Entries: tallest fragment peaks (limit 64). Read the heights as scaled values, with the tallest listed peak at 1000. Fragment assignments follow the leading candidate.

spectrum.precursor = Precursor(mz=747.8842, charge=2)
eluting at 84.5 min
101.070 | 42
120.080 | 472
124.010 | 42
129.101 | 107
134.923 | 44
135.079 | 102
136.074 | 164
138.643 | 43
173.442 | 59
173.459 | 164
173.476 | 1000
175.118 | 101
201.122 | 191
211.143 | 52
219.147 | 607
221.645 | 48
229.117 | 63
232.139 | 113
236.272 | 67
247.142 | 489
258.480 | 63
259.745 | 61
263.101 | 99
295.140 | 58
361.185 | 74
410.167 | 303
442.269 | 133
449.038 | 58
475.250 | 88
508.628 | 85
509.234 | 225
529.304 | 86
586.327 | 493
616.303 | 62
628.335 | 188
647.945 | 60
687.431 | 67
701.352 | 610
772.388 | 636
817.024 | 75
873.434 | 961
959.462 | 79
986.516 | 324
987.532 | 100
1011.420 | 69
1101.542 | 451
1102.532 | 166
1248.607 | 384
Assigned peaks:
| m/z | ion |
|---|---|
| 120.080 | immonium F |
| 175.118 | y1 |
| 201.122 | DI-CO internal |
| 211.143 | PI internal |
| 219.147 | a2 |
| 229.117 | DI internal |
| 232.139 | y2 |
| 247.142 | b2 |
| 263.101 | FD internal |
| 295.140 | FF internal |
| 410.167 | FFD internal |
| 442.269 | y4 |
| 509.234 | b4 |
| 529.304 | y5 |
| 586.327 | y6 |
| 616.303 | y12-NH3^2 |
| 701.352 | y7 |
| 772.388 | y8 |
| 873.434 | y9 |
| 986.516 | y10 |
| 1101.542 | y11 |
| 1248.607 | y12 |
Peptide: VFFDITAN(+0.98)GSPIGR
Match probability: 99%
Modifications: deamidation on N8; Chemical formula: C68H103N17O21; Error: +1.6 ppm; Share of listed intensity explained: 69%; Bond coverage: 11 of 13; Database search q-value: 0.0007; From protein: Peptidyl-prolyl cis-trans isomerase (ROHU_024689, A0A498MHQ4); Neutral mass: 1493.754 Da

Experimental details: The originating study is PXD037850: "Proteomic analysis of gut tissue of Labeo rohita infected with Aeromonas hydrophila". Origin (species): Labeo rohita. Sample conditions: material: intestine tissue; treatment: vehicle (PBS injection); time: 48 hours post infection. The proteins had been digested by trypsin. Note that the data were acquired on Orbitrap Fusion with HCD fragmentation.